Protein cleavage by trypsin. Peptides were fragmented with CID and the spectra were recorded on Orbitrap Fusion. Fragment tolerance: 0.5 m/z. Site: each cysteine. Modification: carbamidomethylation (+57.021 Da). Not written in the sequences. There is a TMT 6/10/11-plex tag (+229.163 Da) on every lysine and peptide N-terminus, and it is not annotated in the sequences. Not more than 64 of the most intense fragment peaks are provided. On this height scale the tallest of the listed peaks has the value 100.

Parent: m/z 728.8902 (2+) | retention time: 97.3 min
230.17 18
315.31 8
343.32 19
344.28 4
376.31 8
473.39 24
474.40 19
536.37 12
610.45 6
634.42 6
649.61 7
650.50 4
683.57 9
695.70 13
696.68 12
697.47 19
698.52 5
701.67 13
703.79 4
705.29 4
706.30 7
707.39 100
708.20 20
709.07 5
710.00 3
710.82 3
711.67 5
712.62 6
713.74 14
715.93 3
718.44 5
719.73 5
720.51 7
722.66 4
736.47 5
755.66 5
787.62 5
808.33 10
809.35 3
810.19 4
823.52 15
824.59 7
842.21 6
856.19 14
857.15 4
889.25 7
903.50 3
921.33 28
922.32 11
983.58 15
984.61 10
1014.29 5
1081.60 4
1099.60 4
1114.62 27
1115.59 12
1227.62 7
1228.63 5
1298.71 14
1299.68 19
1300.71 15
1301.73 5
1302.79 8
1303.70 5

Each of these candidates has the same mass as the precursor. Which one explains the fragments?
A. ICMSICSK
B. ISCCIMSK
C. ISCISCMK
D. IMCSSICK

D
Matched ions (b and y): 7 for A, 5 for B, 5 for C and 13 for D.

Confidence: 99%
Fragment assignments: a(1) at 315.31; b(1) at 343.32; y(1) at 376.31; b(2) at 474.40; y(2) at 536.37; b(3) at 634.42; y(4)-H2O at 718.44; y(4) at 736.47; b(5) at 808.33; b(5) 13C at 809.35; y(5) at 823.52; y(5) 13C at 824.59; b(6)-H2O at 903.50; y(6) at 983.58; y(6) 13C at 984.61; b(7) at 1081.60; y(7) at 1114.62; y(7) 13C at 1115.59